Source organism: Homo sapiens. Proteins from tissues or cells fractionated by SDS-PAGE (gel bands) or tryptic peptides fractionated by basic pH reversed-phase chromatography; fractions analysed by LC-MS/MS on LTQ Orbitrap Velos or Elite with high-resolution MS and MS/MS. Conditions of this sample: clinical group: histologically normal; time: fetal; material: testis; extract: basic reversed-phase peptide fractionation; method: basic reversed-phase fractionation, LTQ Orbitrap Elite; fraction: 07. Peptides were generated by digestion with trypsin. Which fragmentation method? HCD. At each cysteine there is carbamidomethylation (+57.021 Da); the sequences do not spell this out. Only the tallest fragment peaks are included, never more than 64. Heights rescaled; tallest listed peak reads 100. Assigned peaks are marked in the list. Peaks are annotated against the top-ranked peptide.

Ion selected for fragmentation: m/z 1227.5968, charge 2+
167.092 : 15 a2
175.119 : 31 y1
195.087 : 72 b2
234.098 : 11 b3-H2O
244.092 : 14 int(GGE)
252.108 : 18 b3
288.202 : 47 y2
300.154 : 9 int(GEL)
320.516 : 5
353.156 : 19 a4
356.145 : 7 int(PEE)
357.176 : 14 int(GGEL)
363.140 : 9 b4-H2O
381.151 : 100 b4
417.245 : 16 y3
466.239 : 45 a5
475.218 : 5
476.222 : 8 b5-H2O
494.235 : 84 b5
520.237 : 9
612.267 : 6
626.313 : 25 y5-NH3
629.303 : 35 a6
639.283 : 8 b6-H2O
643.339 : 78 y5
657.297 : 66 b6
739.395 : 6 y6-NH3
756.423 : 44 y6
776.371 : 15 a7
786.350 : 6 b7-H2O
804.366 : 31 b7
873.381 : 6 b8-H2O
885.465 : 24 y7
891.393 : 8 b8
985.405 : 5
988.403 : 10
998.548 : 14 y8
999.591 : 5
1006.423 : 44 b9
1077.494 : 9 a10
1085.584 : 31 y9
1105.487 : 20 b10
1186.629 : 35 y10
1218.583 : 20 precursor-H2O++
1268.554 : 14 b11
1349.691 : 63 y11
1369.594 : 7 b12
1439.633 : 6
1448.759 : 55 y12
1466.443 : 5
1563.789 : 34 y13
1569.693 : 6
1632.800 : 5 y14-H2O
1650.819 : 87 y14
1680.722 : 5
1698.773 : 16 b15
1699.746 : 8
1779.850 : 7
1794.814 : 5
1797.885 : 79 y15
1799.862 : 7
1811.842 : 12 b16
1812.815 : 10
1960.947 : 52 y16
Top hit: HGGELYFSDVYTSLELPEEIR (99%)
Modified residues: none
Formula: C111H164N26O37
Error: +1.6 ppm
Share of listed intensity explained: 93%
Bonds covered: 18 of 20
From protein: Arsenite methyltransferase (AS3MT, Q9HBK9)
Species: Homo sapiens
Order not fixed by the main ion series: H1-G2, P17-E18